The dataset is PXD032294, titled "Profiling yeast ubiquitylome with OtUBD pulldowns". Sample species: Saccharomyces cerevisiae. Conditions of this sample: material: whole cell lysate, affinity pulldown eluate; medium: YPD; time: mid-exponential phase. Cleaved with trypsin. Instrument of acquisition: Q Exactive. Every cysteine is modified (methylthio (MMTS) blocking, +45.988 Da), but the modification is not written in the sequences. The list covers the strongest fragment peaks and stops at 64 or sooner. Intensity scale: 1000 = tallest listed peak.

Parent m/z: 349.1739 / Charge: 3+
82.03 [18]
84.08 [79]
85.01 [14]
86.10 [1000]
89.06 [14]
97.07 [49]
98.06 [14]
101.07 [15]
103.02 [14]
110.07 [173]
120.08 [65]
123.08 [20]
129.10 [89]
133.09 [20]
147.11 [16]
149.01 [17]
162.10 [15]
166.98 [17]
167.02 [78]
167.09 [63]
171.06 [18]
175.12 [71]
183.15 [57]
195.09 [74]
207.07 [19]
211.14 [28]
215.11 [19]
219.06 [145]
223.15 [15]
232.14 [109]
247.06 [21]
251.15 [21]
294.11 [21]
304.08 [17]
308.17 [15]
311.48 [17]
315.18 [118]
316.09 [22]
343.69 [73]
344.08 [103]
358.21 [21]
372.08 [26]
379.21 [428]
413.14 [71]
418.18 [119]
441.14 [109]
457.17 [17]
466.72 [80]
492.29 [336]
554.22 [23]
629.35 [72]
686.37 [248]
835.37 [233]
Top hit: LPCGHIFGR
Confidence: very high, 99%
PTMs: only the fixed ones; Calculated mass: 1044.4997 Da; Precursor error: +0.1 ppm; Share of listed intensity explained: 85%; Backbone bonds with an ion: 8 of 8; Protein: Protein SAN1 (SAN1, P22470); Protein positions: 255-263
Peak annotations: 86.10 = immonium L/I | 110.07 = immonium H | 120.08 = immonium F | 167.09 = internal GH-CO | 175.12 = y1 | 183.15 = a2 | 195.09 = internal GH | 211.14 = b2 | 215.11 = y2-NH3 | 219.06 = internal PC-CO | 223.15 = internal HI-CO | 232.14 = y2 | 247.06 = internal PC | 251.15 = internal HI | 304.08 = internal PCG | 308.17 = internal GHI | 311.48 = y8 3+ | 315.18 = y5 2+ | 343.69 = y6 2+ | 344.08 = internal CGH | 379.21 = y3 | 418.18 = y7 2+ | 441.14 = internal PCGH | 457.17 = internal CGHI | 466.72 = y8 2+ | 492.29 = y4 | 554.22 = b5 | 629.35 = y5 | 686.37 = y6 | 835.37 = y7